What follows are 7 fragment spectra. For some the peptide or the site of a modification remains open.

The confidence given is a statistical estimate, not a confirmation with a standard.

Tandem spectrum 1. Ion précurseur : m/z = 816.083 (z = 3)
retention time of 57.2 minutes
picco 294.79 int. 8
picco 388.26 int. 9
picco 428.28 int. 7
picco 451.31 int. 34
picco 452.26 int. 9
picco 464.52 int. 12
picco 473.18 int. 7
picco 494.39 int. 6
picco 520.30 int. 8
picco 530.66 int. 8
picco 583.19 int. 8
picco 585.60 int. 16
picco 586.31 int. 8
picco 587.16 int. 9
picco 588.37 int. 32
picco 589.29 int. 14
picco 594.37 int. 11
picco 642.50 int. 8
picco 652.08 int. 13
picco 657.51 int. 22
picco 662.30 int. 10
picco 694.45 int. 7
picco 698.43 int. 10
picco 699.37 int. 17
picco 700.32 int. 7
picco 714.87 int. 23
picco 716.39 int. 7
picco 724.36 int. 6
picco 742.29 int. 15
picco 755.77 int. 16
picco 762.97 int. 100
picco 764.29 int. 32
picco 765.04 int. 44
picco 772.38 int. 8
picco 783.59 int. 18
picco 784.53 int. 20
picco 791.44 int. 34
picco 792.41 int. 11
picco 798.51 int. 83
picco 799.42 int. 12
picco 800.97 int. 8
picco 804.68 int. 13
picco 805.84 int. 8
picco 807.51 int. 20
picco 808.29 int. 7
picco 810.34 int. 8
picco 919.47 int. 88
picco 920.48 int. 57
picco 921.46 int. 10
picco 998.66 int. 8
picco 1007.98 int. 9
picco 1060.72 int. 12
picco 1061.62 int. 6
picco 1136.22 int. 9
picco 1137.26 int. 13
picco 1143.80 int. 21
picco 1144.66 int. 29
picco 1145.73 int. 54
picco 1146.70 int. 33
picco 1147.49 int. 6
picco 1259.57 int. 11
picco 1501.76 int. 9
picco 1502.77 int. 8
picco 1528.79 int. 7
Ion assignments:
mz,ion
451.31,y1 +K[TMTpro]
588.37,y2 +H
294.79,y2 2+
473.18,y5 2+ +QTQ
594.37,y7 2+ +QN
652.08,y8 2+ +N[Deamidated]
764.29,y10 2+ +PQ
662.30,b3 +[TMTpro]-GNW
791.44,b4 +E
919.47,b5 +Q
1144.66,b7 +PQ
1259.57,b8 +N[Deamidated]
694.45,b9 2+ +Q
1501.76,b10 +N
998.66,b14 2+
698.43,y3-H2O
699.37,y3-NH3
742.29,b10-H2O 2+
810.34,precursor-H2O 3+
452.26,y1 isotope
589.29,y2 isotope
700.32,y3-NH3 isotope
792.41,b4 isotope
920.48,b5 isotope
1502.77,b10 isotope
Potential peptides: {"[TMTpro]-GNWEQPQN[Deamidated]QNQTQHK[TMTpro]": 0.80, "[TMTpro]-GNWEQPQNQN[Deamidated]QTQHK[TMTpro]": 0.15}
Protein's organism: Homo sapiens; Neutral mass: 2445.227 Da

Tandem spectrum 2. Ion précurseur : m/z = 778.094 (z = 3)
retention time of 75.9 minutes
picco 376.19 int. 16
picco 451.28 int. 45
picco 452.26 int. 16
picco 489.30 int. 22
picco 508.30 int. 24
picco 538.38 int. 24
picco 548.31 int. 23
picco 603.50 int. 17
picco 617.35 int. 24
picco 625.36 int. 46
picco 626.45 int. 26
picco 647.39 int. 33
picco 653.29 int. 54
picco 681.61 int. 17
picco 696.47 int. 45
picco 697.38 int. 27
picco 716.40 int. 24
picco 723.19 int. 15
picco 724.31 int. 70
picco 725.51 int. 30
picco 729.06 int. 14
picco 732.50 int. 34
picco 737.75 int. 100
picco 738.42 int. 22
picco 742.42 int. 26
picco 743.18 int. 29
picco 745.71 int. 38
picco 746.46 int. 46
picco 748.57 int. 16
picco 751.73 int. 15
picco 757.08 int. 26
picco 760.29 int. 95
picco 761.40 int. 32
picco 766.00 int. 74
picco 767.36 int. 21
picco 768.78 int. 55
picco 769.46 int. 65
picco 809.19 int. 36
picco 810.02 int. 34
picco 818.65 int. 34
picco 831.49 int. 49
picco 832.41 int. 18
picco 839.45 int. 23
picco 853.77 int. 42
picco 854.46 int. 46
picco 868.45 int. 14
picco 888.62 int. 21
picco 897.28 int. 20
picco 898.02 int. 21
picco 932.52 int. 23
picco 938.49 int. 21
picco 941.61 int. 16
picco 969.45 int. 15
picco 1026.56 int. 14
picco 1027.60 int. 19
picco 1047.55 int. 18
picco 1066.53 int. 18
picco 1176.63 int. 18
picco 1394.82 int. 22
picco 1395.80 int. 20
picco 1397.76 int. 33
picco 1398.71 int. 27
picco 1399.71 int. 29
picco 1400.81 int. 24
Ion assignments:
mz,ion
451.28,y1 +K[TMTpro]
538.38,y2 +S
625.36,y3 +S
696.47,y4 +A
767.36,y5 +A
868.45,y6 +T
969.45,y7 +T
1026.56,y8 +G
647.39,y17 3+
603.50,b9 2+
653.29,b10 2+ +V
681.61,b11 2+ +G
853.77,b15 2+
897.28,b16 2+ +S
809.19,y14 2+ or b14-H2O 2+
452.26,y1 isotope
Potential peptides: {"[TMTpro]-SIHANFSSGVGTTAASSK[TMTpro] isolated at M+2": 0.95, "[TMTpro]-SIHAN[Deamidated]FSSGVGTTAASSK[TMTpro] isolated at M+1": 0.05}
Molecular formula: C88[13C]14H166N24[15N]4O33; Bonds covered: 10 of 17; Protein's organism: Homo sapiens; Neutral mass: 2331.260 Da (M+2 peak)

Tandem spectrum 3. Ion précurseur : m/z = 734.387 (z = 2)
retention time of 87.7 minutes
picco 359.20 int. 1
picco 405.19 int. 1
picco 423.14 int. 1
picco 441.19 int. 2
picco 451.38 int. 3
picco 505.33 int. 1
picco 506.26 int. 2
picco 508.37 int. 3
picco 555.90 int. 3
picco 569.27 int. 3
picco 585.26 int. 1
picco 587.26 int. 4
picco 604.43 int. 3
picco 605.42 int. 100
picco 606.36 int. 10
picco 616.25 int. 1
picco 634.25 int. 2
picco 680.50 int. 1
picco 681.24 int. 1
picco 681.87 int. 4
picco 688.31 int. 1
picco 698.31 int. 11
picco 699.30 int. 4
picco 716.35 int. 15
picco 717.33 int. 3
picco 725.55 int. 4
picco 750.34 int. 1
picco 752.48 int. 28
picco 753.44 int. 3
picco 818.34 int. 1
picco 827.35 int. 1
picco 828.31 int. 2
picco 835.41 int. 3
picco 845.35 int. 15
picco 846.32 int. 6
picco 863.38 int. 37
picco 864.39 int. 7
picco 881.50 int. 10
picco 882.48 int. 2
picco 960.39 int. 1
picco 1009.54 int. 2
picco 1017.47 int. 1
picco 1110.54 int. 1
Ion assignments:
mz,ion
451.38,y1 +K[TMTpro]
508.37,y2 +G
605.42,y3 +P
752.48,y4 +F
881.50,y5 +E
1009.54,y6 +Q
555.90,y7 2+ +T
587.26,b5
716.35,b6 +E
863.38,b7 +F
1017.47,b9 +PG
441.19,b4-H2O
569.27,b5-H2O
698.31,b6-H2O
845.35,b7-H2O
835.41,a7
725.55,precursor-H2O 2+
606.36,y3 isotope
717.33,b6 isotope
753.44,y4 isotope
882.48,y5 isotope
Potential peptides: {"EDITQEFPGK[TMTpro]": 0.99}
Molecular formula: C59[13C]7H103N13[15N]2O22; Bonds covered: 7 of 9; Protein's organism: Homo sapiens; Neutral mass: 1466.759 Da

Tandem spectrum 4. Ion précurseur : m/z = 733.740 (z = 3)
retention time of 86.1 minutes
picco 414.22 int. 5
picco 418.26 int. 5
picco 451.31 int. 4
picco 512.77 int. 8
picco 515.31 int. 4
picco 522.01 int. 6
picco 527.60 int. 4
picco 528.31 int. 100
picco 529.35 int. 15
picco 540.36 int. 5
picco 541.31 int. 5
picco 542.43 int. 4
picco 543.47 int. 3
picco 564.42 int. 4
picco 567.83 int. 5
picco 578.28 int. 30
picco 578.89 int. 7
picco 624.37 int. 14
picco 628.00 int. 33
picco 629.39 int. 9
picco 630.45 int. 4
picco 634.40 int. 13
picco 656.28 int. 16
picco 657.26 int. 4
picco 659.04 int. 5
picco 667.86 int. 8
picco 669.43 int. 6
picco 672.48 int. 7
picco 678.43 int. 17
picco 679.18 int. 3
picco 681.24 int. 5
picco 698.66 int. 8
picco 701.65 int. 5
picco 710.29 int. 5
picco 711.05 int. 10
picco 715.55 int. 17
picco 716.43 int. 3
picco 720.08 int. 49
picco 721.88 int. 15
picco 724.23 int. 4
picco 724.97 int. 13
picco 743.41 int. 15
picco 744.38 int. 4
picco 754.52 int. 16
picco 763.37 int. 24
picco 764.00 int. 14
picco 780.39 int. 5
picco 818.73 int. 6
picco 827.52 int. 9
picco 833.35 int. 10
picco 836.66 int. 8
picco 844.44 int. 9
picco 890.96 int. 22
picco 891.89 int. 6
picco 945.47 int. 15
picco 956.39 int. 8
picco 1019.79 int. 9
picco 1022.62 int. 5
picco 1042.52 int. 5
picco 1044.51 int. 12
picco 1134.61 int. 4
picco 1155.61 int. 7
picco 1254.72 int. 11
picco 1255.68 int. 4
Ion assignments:
mz,ion
528.31,y4
656.28,y5 +Q
743.41,y6 +S
844.44,y7 +T
945.47,y8 +T
1044.51,y9 +V
515.31,b2 +[TMTpro]-PI
629.39,b3 +N
827.52,b5 +PT
1042.52,b7 +SQ
1155.61,b8 +I
578.28,b8 2+
1254.72,b9 +V
628.00,b9 2+
836.66,b13 2+
634.40,y11-H2O 2+
669.43,b10-H2O 2+
720.08,b11-H2O 2+
763.37,b12-H2O 2+
890.96,y16-NH3 2+ or y16-H2O 2+
529.35,y4 isotope
630.45,b3 isotope
657.26,y5 isotope
744.38,y6 isotope
1255.68,b9 isotope
Potential peptides: {"[TMTpro]-PINPTSQIVTTSQPQQR": 0.99}
Molecular formula: C88[13C]7H160N26[15N]2O31; Bonds covered: 10 of 16; Protein's organism: Homo sapiens; Neutral mass: 2198.198 Da

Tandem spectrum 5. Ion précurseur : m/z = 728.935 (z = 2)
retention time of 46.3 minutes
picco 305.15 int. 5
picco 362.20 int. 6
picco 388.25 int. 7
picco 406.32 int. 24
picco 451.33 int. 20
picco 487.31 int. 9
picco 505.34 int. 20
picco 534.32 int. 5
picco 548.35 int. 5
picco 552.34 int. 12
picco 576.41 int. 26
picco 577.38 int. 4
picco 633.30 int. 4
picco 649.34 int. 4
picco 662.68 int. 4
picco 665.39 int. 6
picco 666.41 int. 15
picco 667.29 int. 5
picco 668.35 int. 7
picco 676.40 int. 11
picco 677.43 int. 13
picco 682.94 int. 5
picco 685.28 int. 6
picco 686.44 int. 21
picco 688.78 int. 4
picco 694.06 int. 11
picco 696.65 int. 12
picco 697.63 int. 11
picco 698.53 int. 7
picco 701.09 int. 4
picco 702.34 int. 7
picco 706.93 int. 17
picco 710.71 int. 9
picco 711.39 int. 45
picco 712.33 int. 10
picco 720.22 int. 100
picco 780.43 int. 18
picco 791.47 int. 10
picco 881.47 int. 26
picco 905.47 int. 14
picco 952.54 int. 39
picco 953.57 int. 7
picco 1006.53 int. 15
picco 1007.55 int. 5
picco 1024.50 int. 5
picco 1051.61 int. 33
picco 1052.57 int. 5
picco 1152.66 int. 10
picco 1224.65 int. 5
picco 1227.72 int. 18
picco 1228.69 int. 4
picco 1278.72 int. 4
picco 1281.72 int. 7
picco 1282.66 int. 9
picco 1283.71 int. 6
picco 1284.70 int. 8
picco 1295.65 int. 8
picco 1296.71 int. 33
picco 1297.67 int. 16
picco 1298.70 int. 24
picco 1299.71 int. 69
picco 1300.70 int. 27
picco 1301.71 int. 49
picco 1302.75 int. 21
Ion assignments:
mz,ion
451.33,y1 +K[TMTpro]
552.34,y2 +T
666.41,y3 +N
780.43,y4 +N
881.47,y5 +T
952.54,y6 +A
1051.61,y7 +V
406.32,b1 +[TMTpro]-T
505.34,b2 +V
576.41,b3 +A
677.43,b4 +T
791.47,b5 +N
905.47,b6 +N
1006.53,b7 +T
534.32,y2-H2O
487.31,b2-H2O
548.35,a3
720.22,precursor-H2O 2+
577.38,b3 isotope
667.29,y3 isotope
953.57,y6 isotope
1007.55,b7 isotope
1052.57,y7 isotope
Potential peptides: {"[TMTpro]-TVATNNTK[TMTpro]": 0.99}
Molecular formula: C50[13C]14H111N13[15N]4O20; Bonds covered: 7 of 7; Protein's organism: Homo sapiens; Neutral mass: 1455.855 Da

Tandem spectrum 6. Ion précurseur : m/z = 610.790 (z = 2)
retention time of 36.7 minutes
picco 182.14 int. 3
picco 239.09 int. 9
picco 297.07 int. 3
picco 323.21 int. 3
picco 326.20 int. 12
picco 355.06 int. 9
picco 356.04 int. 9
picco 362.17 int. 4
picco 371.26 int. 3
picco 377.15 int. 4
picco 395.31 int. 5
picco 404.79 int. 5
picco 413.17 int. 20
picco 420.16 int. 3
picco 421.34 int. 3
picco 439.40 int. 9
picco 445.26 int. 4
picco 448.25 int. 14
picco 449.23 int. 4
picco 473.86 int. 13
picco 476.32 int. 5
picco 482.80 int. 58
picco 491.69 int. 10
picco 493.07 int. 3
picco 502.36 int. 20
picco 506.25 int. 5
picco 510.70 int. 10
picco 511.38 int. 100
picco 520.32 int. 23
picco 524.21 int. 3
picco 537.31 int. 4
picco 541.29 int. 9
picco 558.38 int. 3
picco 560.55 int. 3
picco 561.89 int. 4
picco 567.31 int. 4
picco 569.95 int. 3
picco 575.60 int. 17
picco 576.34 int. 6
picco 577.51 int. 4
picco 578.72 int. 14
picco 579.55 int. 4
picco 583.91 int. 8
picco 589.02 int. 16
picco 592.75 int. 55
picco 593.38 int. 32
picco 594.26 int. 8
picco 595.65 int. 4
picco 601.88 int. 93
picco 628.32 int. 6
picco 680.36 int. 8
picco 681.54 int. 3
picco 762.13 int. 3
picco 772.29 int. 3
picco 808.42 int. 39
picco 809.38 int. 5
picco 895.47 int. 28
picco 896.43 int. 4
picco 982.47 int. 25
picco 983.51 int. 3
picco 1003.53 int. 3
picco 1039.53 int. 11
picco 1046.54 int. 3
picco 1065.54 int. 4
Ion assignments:
mz,ion
182.14,y1 +Y
239.09,y2 +G
326.20,y3 +S
413.17,y4 +S
541.29,y5 +Q
628.32,y6 +S
772.29,y8 +GS
362.17,b1 +[TMTpro]-G
506.25,b3 +SG
593.38,b4 +S
680.36,b5 +S
808.42,b6 +Q
895.47,b7 +S
982.47,b8 +S
1039.53,b9 +G
524.21,y5-NH3
601.88,precursor-H2O 2+
594.26,b4 isotope
681.54,b5 isotope
809.38,b6 isotope
896.43,b7 isotope
983.51,b8 isotope
Potential peptides: {"[TMTpro]-GSGSSQSSGY": 0.99}
Molecular formula: C43[13C]7H78N12[15N]2O21; Bonds covered: 9 of 9; Neutral mass: 1219.565 Da

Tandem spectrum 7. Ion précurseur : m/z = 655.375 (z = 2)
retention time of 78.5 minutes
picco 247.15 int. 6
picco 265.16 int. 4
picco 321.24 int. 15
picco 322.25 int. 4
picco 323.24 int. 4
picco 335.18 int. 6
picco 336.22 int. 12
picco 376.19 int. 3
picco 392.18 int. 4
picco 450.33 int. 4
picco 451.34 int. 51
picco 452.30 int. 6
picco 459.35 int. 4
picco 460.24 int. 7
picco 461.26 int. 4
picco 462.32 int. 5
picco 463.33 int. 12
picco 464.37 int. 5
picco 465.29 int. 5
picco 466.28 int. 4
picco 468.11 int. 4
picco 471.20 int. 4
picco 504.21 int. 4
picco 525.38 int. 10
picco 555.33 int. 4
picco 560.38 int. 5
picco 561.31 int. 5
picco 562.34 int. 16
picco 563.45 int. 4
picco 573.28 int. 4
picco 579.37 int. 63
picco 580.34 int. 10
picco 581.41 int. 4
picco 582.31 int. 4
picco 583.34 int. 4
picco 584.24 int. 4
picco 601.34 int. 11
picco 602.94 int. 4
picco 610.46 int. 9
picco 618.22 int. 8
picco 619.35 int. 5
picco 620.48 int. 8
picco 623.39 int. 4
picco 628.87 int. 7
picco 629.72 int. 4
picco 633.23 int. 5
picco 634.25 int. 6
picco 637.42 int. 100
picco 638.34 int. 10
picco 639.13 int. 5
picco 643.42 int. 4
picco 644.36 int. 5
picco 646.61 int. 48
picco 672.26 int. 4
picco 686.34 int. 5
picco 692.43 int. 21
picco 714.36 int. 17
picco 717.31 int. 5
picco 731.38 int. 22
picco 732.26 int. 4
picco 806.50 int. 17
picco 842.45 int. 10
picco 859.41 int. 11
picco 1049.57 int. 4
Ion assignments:
mz,ion
451.34,y1 +K[TMTpro]
579.37,y2 +Q
692.43,y3 +L
806.50,y4 +N
1049.57,y6 +DQ
525.38,y6 2+
376.19,b3 +FLD
504.21,b4 +Q
618.22,b5 +N
731.38,b6 +L
859.41,b7 +Q
562.34,y2-NH3
601.34,b5-NH3
714.36,b6-NH3
842.45,b7-NH3
646.61,precursor-H2O 2+
452.30,y1 isotope
563.45,y2-NH3 isotope
580.34,y2 isotope
732.26,b6 isotope
Potential peptides: {"FLDQNLQK[TMTpro]": 0.99}
Molecular formula: C53[13C]7H97N13[15N]2O17; Bonds covered: 6 of 7; Protein's organism: Homo sapiens; Neutral mass: 1308.735 Da

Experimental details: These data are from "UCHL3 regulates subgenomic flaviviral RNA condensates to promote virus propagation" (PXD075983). The biological source of the sample is Homo sapiens. Recorded for this sample: strain: HEK293; material: streptavidin pulldown of cell lysate; extract: biotinylated proteins (BASU proximity labelling, streptavidin enrichment); mixed conditions: ZIKV sfRNA-BoxB or control RNA motif, Zika virus or mock infection. Digested with trypsin. Peptides were fragmented with CID and the spectra were recorded on Q Exactive HF. Low-resolution MS/MS; allow 0.5 m/z on fragment masses.